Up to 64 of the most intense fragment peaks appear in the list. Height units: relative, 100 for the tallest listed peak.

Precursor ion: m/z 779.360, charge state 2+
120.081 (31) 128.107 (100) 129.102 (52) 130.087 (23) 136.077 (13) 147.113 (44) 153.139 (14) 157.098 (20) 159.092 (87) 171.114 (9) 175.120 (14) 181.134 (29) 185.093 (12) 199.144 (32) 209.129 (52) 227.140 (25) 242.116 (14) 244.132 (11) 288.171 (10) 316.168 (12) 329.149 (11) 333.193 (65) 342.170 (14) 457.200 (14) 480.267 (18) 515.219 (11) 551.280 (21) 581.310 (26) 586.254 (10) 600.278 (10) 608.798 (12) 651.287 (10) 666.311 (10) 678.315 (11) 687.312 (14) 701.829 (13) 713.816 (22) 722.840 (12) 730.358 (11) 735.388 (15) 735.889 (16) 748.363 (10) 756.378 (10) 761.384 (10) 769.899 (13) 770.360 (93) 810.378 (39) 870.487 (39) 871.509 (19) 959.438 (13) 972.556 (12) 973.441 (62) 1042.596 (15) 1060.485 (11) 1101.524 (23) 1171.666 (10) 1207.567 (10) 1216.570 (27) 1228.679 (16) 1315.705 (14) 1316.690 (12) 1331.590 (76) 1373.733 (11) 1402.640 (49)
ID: [Acetyl]-IADDKYNDTFWK (99%)
Theoretical neutral mass: 1556.7147 Da
Bond coverage: 10 of 11
Organism: Homo sapiens
Precursor neutral mass: 1556.705 Da
Order not shown by the fragments: N7-D8
Interpreted peaks: F immonium 120.081; a1 128.107; y1-H2O 129.102; y1-NH3 130.087; Y immonium 136.077; y1 147.113; W immonium 159.092; a2 199.144; b2-H2O 209.129; b2 227.140; DK internal 244.132; y2-NH3 316.168; y2 333.193; b3 342.170; b4 457.200; y3 480.267; y8++ 551.280; y4 581.310; y9-NH3++ 600.278; y9++ 608.798; y10++ 666.311; y5-H2O 678.315; y11++ 701.829; b6-H2O 730.358; b6 748.363; p-H2O++ 770.360; y6 810.378; y7 973.441; y8 1101.524; y9 1216.570; y10 1331.590; y11 1402.640

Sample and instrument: Sample source (organism): Homo sapiens. Protein cleavage by trypsin. The technique used to fragment the peptides was HCD.